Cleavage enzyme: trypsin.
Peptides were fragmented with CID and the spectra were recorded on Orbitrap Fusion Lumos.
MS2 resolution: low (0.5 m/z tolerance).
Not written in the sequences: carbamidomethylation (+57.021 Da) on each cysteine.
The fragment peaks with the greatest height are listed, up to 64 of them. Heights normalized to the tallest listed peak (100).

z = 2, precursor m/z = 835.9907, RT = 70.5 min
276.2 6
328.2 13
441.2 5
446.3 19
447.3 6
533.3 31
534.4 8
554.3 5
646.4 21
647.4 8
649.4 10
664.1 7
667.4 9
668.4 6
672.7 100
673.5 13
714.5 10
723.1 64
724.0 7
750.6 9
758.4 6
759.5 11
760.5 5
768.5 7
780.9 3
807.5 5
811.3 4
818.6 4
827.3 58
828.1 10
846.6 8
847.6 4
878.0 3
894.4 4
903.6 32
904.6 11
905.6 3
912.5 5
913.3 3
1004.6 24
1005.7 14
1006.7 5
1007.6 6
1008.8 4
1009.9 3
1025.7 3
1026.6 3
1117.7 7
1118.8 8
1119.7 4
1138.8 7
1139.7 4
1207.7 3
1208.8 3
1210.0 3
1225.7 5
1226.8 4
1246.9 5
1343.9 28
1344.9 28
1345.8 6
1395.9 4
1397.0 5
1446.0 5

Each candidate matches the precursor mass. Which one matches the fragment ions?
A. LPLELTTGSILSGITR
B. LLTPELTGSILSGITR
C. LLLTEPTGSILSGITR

Choice B, LLTPELTGSILSGITR.

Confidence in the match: firm
Assigned peaks:
276.2 y2
328.2 b3
446.3 y4
447.3 y4+i
533.3 y5
534.4 y5+i
554.3 b5
646.4 y6
647.4 y6+i
649.4 b6-H2O
667.4 b6
672.7 y13²⁺
723.1 y14²⁺
750.6 b7-H2O
759.5 y7
760.5 y7+i
768.5 b7
807.5 b8-H2O
827.3 precursor-H2O²⁺
846.6 y8
847.6 y8+i
894.4 b9-H2O
903.6 y9
904.6 y9+i
912.5 b9
913.3 b9+i
1004.6 y10
1005.7 y10+i
1007.6 b10-H2O
1008.8 b10-H2O+i
1025.7 b10
1117.7 y11
1138.8 b11
1139.7 b11+i
1207.7 b12-H2O
1208.8 b12-H2O+i
1225.7 b12
1226.8 b12+i
1246.9 y12
1343.9 y13
1344.9 y13+i
1395.9 b14